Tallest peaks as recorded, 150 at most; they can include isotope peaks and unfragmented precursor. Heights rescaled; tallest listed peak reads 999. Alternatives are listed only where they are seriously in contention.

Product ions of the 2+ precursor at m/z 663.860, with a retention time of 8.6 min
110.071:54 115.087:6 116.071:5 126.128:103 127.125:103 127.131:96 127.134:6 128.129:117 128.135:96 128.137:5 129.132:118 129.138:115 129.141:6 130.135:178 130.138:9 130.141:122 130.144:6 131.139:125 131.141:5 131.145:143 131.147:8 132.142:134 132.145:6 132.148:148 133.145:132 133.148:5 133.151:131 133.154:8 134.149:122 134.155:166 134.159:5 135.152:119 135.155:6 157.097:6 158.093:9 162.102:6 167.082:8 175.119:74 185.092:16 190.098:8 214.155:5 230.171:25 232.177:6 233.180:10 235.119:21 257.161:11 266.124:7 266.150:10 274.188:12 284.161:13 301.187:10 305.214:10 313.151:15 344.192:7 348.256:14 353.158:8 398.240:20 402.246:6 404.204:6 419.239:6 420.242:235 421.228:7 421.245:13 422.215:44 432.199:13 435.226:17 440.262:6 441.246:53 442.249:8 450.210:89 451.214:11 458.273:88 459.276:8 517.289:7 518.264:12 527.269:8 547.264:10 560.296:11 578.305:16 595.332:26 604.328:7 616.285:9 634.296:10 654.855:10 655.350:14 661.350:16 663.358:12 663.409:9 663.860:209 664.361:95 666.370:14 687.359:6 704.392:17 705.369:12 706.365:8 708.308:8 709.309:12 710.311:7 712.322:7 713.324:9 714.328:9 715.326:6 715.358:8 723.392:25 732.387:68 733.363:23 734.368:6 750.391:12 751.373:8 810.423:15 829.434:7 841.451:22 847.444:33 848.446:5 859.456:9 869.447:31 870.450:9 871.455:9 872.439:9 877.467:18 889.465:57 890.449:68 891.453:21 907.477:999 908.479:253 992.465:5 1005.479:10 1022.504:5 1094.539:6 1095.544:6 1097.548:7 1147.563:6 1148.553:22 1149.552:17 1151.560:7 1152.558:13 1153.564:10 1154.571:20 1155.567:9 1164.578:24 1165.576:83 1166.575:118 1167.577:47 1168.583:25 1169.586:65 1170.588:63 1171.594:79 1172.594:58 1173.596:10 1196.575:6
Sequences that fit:
#1 [TMTpro]-DPSGAHPSVR [99%]
Monoisotopic mass: 1325.7013 Da; Share of listed intensity explained: 81%; Protein: KH domain-containing, RNA-binding, signal transduction-associated protein 1 (Khdrbs1, Q60749); Protein's organism: Mus musculus; Precursor neutral mass: 1325.705 Da
Marked peaks: 110.071 [imm. H] | 126.128 [tag reporter] | 127.125 [tag reporter] | 127.131 [tag reporter] | 127.134 [tag reporter] | 128.129 [tag reporter] | 128.135 [tag reporter] | 128.137 [tag reporter] | 129.132 [tag reporter] | 129.138 [tag reporter] | 129.141 [tag reporter] | 130.135 [tag reporter] | 130.138 [tag reporter] | 130.141 [tag reporter] | 130.144 [tag reporter] | 131.139 [tag reporter] | 131.141 [tag reporter] | 131.145 [tag reporter] | 131.147 [tag reporter] | 132.142 [tag reporter] | 132.145 [tag reporter] | 132.148 [tag reporter] | 133.145 [tag reporter] | 133.148 [tag reporter] | 133.151 [tag reporter] | 133.154 [tag reporter] | 134.149 [tag reporter] | 134.155 [tag reporter] | 134.159 [tag reporter] | 135.152 [tag reporter] | 135.155 [tag reporter] | 157.097 [int(PS-CO)] | 158.093 [y_1-NH3] | 167.082 [int(PS-H2O)] | 175.119 [y_1] | 185.092 [int(PS)] | 235.119 [int(HP)] | 257.161 [y_2-NH3] | 266.124 [int(GAH)] | 266.150 [int(PSV-H2O)] | 274.188 [y_2] | 284.161 [int(PSV)] | 305.214 [whole tag] | 313.151 [int(PSGA)] | 344.192 [y_3-NH3] | 353.158 [int(SGAH)] | 420.242 [b_1] | 421.245 [b_1 13C] | 435.226 [b_6 2+] | 440.262 [y_4-H2O] | 441.246 [y_4-NH3] | 442.249 [y_4-NH3 13C] | 450.210 [int(PSGAH)] | 451.214 [int(PSGAH) 13C] | 458.273 [y_4] | 459.276 [y_4 13C] | 518.264 [b_8-H2O 2+] | 527.269 [b_8 2+] | 547.264 [int(PSGAHP)] | 578.305 [y_5-NH3] | 595.332 [y_5] | 604.328 [b_3] | 654.855 [p-H2O 2+] | 655.350 [p-NH3 2+] | 661.350 [b_4] | 663.860 [p 2+] | 664.361 [p 2+ 13C] | 666.370 [y_6] | 704.392 [a_5] | 723.392 [y_7] | 732.387 [b_5] | 810.423 [y_8] | 841.451 [a_6] | 869.447 [b_6] | 870.450 [b_6 13C] | 871.455 [b_6 13C2] | 889.465 [y_9-H2O] | 890.449 [y_9-NH3] | 891.453 [y_9-NH3 13C] | 907.477 [y_9] | 908.479 [y_9 13C]

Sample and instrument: The sample was prepared from Mus musculus. Proteolytic enzyme: trypsin. The instrument in this experiment was Orbitrap Exploris 480; ions were fragmented by HCD.